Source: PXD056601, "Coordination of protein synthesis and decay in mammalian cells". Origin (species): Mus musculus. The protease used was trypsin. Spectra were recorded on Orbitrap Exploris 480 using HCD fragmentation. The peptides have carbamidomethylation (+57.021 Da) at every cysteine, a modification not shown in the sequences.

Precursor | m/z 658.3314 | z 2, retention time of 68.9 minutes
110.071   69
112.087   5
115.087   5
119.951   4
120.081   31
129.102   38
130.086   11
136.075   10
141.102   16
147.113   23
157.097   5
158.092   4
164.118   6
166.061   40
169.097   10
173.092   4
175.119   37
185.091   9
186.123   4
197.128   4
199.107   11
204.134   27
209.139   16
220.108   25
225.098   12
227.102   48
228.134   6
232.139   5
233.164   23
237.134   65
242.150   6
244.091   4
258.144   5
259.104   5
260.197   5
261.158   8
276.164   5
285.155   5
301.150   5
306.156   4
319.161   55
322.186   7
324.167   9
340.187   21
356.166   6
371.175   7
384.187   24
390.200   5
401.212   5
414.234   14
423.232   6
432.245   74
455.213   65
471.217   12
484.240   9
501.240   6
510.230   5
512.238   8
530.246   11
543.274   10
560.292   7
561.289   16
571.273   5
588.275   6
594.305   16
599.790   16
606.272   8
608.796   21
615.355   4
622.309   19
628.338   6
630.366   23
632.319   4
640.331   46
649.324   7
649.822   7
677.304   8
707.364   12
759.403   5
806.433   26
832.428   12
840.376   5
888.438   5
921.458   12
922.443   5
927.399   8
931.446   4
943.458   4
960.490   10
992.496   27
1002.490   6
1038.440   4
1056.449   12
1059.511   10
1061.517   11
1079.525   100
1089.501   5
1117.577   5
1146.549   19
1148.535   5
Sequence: VHSADVFHTFR - 99%
Modifications: none | Chemical formula: C60H86N18O16 | Mass error: +1.0 ppm | Cleavages seen: 10 of 10 | Source protein: Prostacyclin synthase (Ptgis, O35074) | Neutral mass: 1314.648 Da | Order not shown by the fragments: none
Assigned peaks:
- 175.119: y1
- 322.186: y2
- 423.232: y3
- 560.292: y4
- 707.364: y5
- 806.433: y6
- 921.458: y7
- 992.496: y8
- 1079.525: y9
- 608.796: y10^2
- 237.134: b2
- 324.167: b3
- 510.230: b5
- 571.273: b10^2
- 158.092: y1-NH3
- 1061.517: y9-H2O
- 599.790: y10-H2O^2
- 306.156: b3-H2O
- 209.139: a2
- 649.324: p-H2O^2
- 649.822: p-NH3^2
- 110.071: Imm-H
- 112.087: Imm-R-NH3
- 120.081: Imm-F